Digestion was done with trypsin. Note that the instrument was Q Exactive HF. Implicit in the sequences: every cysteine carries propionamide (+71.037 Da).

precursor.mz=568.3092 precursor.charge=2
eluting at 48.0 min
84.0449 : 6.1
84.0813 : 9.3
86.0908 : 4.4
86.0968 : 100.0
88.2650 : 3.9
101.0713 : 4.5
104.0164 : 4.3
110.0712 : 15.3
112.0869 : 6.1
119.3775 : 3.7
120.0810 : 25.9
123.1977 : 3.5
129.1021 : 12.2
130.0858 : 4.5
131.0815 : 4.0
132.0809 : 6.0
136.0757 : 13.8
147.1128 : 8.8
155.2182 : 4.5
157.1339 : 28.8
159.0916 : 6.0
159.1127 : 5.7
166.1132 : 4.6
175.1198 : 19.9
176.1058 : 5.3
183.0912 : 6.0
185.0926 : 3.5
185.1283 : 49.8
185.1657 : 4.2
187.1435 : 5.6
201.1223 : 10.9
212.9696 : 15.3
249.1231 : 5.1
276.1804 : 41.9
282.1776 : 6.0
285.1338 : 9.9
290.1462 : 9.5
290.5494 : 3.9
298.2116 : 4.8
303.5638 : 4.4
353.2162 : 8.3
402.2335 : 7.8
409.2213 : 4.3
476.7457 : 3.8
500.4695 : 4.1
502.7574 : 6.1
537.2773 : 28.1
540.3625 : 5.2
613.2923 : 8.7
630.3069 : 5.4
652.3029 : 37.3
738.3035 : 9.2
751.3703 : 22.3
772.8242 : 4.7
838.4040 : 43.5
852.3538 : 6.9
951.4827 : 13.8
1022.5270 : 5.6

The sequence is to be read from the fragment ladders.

In neutral form, the 2+ precursor at m/z 568.3092 has a mass of 1134.604 Da.

y ladder, read from the C-terminal end, beginning with water plus a proton (19.018):
y1 175.1198: +156.1020 = R
y3 409.2213: +234.1015 = a gap (could be A + Y, or F + S, or H + P, in either order)
y? 537.2773: +128.0560 = a gap (could be Q, or A + G, in either order)
y? 652.3029: +115.0256 = D
y? 751.3703: +99.0674 = V
y? 838.4040: +87.0337 = S
y? 951.4827: +113.0787 = L/I
y? 1022.5270: +71.0443 = A
MH+ - last y ion: 113.08 = L/I

b-ion ladder, read starting at the N-terminus, from a single proton (1.007):
b2 185.1283: +184.1210 = a gap (could be A + L/I, in either order)
b3 298.2116: +113.0833 = L/I

Partial sequence: LALSVD(128.0560 Da)(234.1015 Da)R. L is written for L/I.

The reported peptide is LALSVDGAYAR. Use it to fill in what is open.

- GA: calculated 128.059, observed 128.0560
- YA: calculated 234.100, observed 234.1015
The peptide's calculated mass is 1134.603 Da.

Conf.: 99%
Peak annotations:
immonium L/I: 86.10
immonium R-NH3: 112.09
immonium Y: 136.08
a2: 157.13
y1: 175.12
b2: 185.13
internal LS: 201.12
b3: 298.21
y3: 409.22
y10-H2O^2: 502.76
y5: 537.28
y6: 652.30
y7: 751.37
y8: 838.40
y9: 951.48
y10: 1022.53